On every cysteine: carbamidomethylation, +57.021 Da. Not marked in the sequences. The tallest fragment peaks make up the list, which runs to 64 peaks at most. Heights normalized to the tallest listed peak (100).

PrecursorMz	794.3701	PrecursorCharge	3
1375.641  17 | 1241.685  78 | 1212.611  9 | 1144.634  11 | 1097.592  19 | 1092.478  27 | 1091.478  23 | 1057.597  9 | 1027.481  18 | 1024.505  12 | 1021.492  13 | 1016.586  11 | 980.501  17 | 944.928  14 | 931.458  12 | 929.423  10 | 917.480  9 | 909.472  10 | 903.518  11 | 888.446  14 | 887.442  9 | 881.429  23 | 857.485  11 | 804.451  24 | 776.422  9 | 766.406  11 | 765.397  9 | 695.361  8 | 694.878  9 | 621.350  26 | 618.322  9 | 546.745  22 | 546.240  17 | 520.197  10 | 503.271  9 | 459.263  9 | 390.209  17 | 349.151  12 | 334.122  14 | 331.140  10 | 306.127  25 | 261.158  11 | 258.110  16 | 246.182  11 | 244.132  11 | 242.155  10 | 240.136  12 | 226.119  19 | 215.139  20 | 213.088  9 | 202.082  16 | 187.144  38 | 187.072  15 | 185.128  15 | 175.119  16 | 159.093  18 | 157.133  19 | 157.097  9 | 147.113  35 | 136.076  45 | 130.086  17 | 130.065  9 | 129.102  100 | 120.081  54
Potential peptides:
1. M(+15.99)WWEDDNN(+0.98)KELVGTTEVAVK (low)
2. MW(+15.99)WEDDNN(+0.98)KELVGTTEVAVK (very low)
3. M(+15.99)WWEDDN(+0.98)NKELVGTTEVAVK (very low)
From protein: Ig-like domain-containing protein (A0A8C4IS96)
Location: 388-407
Organism: Dicentrarchus labrax
Peak annotations (best match): y1-H2O = 129.102 | y1-NH3 = 130.086 | y1 = 147.113 | imm(W) = 159.093 | y2 = 246.182 | a2 = 306.127 | b2 = 334.122 | b3 = 520.197 | y13++ = 694.878 | y8 = 804.451 | y9 = 903.518 | y17++ = 931.458 | y10 = 1016.586 | y18++ = 1024.505

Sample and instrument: Taxon: Dicentrarchus labrax. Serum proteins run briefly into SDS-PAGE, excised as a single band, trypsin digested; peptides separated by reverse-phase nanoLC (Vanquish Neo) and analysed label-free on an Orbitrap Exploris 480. Sample conditions: material: blood serum. Cleavage enzyme: trypsin. MS/MS acquired on Orbitrap Exploris 480.